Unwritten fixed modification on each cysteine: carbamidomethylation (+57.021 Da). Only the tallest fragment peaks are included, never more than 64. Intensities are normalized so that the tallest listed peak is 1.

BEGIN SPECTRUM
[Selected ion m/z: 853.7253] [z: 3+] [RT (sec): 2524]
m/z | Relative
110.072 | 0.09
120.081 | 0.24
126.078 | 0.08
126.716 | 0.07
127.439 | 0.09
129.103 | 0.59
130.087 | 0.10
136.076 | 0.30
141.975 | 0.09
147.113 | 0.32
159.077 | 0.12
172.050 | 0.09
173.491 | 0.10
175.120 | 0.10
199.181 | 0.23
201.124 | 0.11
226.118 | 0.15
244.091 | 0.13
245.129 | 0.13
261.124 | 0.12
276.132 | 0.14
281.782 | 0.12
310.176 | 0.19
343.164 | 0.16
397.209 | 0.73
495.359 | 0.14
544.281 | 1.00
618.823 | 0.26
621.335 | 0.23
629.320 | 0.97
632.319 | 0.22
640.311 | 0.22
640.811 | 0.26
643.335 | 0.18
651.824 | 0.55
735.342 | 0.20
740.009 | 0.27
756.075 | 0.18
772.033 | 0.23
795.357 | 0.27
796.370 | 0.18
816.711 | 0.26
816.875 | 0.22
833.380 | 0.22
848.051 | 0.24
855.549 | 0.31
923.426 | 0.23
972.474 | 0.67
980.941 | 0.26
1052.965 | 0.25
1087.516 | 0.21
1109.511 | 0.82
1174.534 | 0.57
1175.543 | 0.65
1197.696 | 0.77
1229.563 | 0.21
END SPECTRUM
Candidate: (+42.01)-GCQMLLDNPWKSDSNQVFSYK
Assignment confidence: very likely
Mods: acetylation on the N-terminus
Formula: C112H167N29O36S2
Precursor mass error: -1.1 ppm
Taxon: Homo sapiens
Observed mass: 2558.154 Da
Residues whose order the peaks leave open: G1-W10, S14-Q16
What each peak is: {"120.081": "imm F", "129.103": "y1-H2O", "130.087": "y1-NH3", "136.076": "imm Y", "147.113": "y1", "310.176": "y2", "343.164": "int LDN", "397.209": "y3", "544.281": "y4", "643.335": "y5", "651.824": "y11²⁺", "848.051": "prec-NH3³⁺", "972.474": "y8", "1087.516": "y9", "1174.534": "y10", "1175.543": "y10+i"}

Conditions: Material from Homo sapiens was analysed. Peptides were fragmented with HCD.